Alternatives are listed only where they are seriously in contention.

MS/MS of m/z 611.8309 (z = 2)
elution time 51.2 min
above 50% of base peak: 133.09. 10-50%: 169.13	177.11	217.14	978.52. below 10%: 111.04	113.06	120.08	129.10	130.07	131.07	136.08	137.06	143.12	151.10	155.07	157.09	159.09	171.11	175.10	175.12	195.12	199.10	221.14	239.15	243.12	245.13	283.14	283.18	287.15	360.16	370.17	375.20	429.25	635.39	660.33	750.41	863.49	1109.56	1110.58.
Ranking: {"LMDLDAYLLR": "99%"}
Chemical formula: C55H91N13O16S | Calculated mass: 1221.6427 Da | Precursor error: +3.7 ppm | Cleavages seen: 6 of 9 | Neutral mass: 1221.647 Da
Interpreted peaks: a2 = 217.14 | y8 = 978.52 | b3 = 360.16 | imm Y = 136.08 | y6 = 750.41 | y5 = 635.39 | y7 = 863.49 | b2 = 245.13 | y1 = 175.12 | y9 = 1109.56

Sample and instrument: The origin of the sample is Arabidopsis thaliana. Experimental condition: material: anthers; time: flower stage 12-15; genotype: wild type; extract: anti-FLAG immunoprecipitation. Protease used: trypsin. Fragment spectra were generated by HCD and measured on LTQ.